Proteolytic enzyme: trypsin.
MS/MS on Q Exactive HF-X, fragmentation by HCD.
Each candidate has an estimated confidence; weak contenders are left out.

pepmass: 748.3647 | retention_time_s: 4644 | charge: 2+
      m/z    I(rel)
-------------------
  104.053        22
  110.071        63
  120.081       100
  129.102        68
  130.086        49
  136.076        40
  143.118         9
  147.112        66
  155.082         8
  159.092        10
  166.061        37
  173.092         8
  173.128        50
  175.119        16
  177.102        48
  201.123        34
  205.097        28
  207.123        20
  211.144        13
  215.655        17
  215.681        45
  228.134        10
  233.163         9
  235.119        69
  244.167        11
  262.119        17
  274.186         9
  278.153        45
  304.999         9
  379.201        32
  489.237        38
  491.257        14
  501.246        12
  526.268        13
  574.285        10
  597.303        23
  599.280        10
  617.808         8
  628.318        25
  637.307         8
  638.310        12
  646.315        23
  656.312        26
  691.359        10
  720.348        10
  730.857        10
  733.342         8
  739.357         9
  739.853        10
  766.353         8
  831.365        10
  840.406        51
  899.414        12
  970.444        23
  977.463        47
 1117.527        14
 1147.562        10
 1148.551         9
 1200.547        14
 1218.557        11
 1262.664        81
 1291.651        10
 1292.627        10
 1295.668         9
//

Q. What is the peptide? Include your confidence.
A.
1. GFGSGLHGWAFTMK, 0.99

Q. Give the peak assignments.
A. {"immonium M": 104.053, "immonium H": 110.071, "immonium F": 120.081, "y1-H2O+": 129.102, "y1-NH3+": 130.086, "y1+": 147.112, "immonium W": 159.092, "a2+": 177.102, "b2+": 205.097, "b3+": 262.119, "y2+": 278.153, "y3+": 379.201, "y8++": 489.237, "b6-H2O+": 501.246, "y4+": 526.268, "y10++": 574.285, "y5+": 597.303, "y11++": 617.808, "a7+": 628.318, "y12-H2O++": 637.307, "b7-H2O+": 638.310, "y12++": 646.315, "b7+": 656.312, "prec-H2O++": 739.357, "prec-NH3++": 739.853, "y6-NH3+": 766.353, "y7+": 840.406, "b9+": 899.414, "b10+": 970.444, "y8+": 977.463, "b11+": 1117.527, "y10+": 1147.562, "b12-H2O+": 1200.547, "b12+": 1218.557}